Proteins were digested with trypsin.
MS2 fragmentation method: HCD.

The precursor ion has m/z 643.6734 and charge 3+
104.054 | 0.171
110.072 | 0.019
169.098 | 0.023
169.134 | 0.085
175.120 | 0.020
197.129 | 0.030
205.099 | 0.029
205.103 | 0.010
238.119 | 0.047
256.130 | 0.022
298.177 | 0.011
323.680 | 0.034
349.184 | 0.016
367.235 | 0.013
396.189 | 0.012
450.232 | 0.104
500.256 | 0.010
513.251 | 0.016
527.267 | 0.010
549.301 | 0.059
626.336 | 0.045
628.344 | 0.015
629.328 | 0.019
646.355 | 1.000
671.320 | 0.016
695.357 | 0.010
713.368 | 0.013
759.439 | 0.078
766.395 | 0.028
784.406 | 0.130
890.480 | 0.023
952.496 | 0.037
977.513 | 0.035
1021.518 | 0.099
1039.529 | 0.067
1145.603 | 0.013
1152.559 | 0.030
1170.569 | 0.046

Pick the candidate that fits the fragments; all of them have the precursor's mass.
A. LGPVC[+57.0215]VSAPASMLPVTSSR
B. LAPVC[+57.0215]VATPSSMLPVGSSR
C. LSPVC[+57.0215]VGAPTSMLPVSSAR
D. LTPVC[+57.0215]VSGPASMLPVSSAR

Selected: A, LGPVC[+57.0215]VSAPASMLPVTSSR. Per candidate, the matched b and y ions number 18 for A, 2 for B, 5 for C and 1 for D.

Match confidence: firm, 99%
Interpreted peaks:
* 104.054 = M immonium
* 169.098 = internal-AP
* 169.134 = internal-PV-CO
* 175.120 = y1
* 197.129 = internal-PV
* 238.119 = internal-SAP-H2O
* 256.130 = internal-SAP
* 298.177 = internal-PVT
* 323.680 = y6++
* 349.184 = y3
* 367.235 = b4
* 450.232 = y4
* 500.256 = internal-PASML
* 527.267 = b5
* 549.301 = y5
* 626.336 = b6
* 628.344 = y6-H2O
* 629.328 = y6-NH3
* 646.355 = y6
* 695.357 = b7-H2O
* 713.368 = b7
* 759.439 = y7
* 766.395 = b8-H2O
* 784.406 = b8
* 890.480 = y8
* 952.496 = b10
* 977.513 = y9
* 1021.518 = b11-H2O
* 1039.529 = b11
* 1145.603 = y11
* 1152.559 = b12-H2O
* 1170.569 = b12